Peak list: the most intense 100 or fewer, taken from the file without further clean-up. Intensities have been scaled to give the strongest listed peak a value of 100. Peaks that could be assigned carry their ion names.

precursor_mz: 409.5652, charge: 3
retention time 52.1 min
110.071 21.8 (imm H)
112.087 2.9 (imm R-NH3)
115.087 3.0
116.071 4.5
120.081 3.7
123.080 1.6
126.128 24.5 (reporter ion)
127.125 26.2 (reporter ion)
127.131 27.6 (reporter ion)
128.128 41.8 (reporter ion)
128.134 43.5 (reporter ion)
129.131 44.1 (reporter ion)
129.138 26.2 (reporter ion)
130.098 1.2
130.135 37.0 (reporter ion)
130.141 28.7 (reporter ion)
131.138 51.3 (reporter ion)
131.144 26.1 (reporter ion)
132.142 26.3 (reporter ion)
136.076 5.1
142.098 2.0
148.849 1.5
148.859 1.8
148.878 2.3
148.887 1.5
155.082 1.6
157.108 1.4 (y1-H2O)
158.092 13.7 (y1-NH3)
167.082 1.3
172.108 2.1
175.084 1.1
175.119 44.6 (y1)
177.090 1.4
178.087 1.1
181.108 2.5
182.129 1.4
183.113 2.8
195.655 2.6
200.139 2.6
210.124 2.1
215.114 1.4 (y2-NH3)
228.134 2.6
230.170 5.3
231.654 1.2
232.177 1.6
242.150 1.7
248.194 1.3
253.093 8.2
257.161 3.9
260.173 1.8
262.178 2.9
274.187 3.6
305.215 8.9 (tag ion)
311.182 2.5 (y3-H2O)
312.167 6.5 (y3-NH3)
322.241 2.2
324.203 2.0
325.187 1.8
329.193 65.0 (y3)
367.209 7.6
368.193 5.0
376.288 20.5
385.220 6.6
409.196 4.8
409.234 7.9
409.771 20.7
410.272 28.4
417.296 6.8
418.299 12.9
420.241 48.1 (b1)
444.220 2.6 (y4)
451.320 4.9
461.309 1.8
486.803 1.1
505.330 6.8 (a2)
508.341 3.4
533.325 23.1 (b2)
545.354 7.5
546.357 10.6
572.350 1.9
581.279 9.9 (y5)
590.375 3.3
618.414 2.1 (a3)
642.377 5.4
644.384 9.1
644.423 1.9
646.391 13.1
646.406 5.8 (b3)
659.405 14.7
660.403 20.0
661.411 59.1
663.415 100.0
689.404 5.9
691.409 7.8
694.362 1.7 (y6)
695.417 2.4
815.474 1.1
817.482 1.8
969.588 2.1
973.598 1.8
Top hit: [TMTpro]-DIIHDPGR (very strong)
Formula: C47[13C]7H88N14[15N]2O16; Bonds covered: 6 of 7; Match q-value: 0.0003; Measured neutral mass: 1225.674 Da; Residues whose order the peaks leave open: P6-G7

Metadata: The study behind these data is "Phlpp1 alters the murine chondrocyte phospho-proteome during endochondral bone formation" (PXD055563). The sample originates from Mus musculus. Experimental condition: material: chondrocytes; extract: phosphopeptide enriched (Fe-NTA); fraction: 06. Protease: trypsin. Acquisition was done on Orbitrap Fusion Lumos.